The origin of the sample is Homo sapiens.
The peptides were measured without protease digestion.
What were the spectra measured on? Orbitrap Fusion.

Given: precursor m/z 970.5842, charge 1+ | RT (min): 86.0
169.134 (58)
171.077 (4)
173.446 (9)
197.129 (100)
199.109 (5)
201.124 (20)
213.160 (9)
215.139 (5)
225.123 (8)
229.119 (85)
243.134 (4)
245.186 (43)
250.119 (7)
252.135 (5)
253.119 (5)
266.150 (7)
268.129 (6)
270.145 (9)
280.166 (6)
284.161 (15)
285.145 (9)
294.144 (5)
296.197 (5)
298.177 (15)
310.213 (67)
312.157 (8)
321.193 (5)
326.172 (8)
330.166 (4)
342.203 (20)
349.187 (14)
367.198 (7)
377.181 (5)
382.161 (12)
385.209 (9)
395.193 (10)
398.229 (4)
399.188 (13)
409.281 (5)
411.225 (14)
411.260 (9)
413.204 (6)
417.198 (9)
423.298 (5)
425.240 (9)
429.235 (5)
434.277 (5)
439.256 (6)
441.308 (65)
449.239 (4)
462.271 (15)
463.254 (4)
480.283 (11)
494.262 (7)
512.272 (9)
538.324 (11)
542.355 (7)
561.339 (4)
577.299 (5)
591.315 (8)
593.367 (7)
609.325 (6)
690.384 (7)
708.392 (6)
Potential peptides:
#1 VEISTPVLI (prob. 0.99)
Modifications: none
Elemental formula: C45H79N9O14
Calculated monoisotopic mass: 969.5746 Da
Backbone bonds with an ion: 5 of 8
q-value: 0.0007
Precursor neutral mass: 969.577 Da
Assignments:
169.134 (58) "?"
171.077 (4) "?"
173.446 (9) "?"
197.129 (100) "?"
199.109 (5) "?"
201.124 (20) "a2"
213.160 (9) "?"
215.139 (5) "?"
225.123 (8) "?"
229.119 (85) "b2"
243.134 (4) "?"
245.186 (43) "y2"
250.119 (7) "?"
252.135 (5) "?"
253.119 (5) "?"
266.150 (7) "?"
268.129 (6) "?"
270.145 (9) "?"
280.166 (6) "TPV-H2O internal"
284.161 (15) "?"
285.145 (9) "?"
294.144 (5) "?"
296.197 (5) "?"
298.177 (15) "TPV internal"
310.213 (67) "PVL internal"
312.157 (8) "EIS-H2O internal"
321.193 (5) "?"
326.172 (8) "?"
330.166 (4) "EIS internal"
342.203 (20) "b3"
349.187 (14) "?"
367.198 (7) "?"
377.181 (5) "?"
382.161 (12) "?"
385.209 (9) "STPV internal"
395.193 (10) "?"
398.229 (4) "?"
399.188 (13) "?"
409.281 (5) "?"
411.225 (14) "b4-H2O"
411.260 (9) "TPVL internal"
413.204 (6) "?"
417.198 (9) "?"
423.298 (5) "y4-H2O"
425.240 (9) "?"
429.235 (5) "b4"
434.277 (5) "?"
439.256 (6) "?"
441.308 (65) "y4"
449.239 (4) "?"
462.271 (15) "?"
463.254 (4) "?"
480.283 (11) "?"
494.262 (7) "?"
512.272 (9) "b5-H2O"
538.324 (11) "?"
542.355 (7) "y5"
561.339 (4) "?"
577.299 (5) "?"
591.315 (8) "?"
593.367 (7) "?"
609.325 (6) "b6-H2O"
690.384 (7) "?"
708.392 (6) "b7-H2O"